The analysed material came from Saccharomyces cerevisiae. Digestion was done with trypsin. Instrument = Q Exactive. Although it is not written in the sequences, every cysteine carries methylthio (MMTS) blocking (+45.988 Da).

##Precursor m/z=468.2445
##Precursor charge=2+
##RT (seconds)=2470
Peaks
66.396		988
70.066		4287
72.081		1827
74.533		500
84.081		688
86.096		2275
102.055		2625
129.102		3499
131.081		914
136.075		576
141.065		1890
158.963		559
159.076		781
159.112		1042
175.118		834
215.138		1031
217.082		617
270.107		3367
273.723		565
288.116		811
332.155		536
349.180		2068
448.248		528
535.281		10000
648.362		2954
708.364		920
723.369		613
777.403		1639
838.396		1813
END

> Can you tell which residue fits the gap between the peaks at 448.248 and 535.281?
Peak-to-peak difference 87.033; matches serine (S), residue mass 87.032.

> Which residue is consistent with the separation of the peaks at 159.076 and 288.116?
That is a gap of 129.040, so it matches glutamate (E) (residue mass 129.043).

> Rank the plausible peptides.
ASEISVSSR, 99%

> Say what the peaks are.
y(1) (175.118), y(3) (349.180), y(4) (448.248), y(5) (535.281), y(6) (648.362), y(7) (777.403), b(2) (159.076), b(3) (288.116), y(3)-NH3 (332.155), b(2)-H2O (141.065), b(3)-H2O (270.107), a(2) (131.081), internal SE (217.082), immonium V (72.081), immonium L/I (86.096), immonium E (102.055)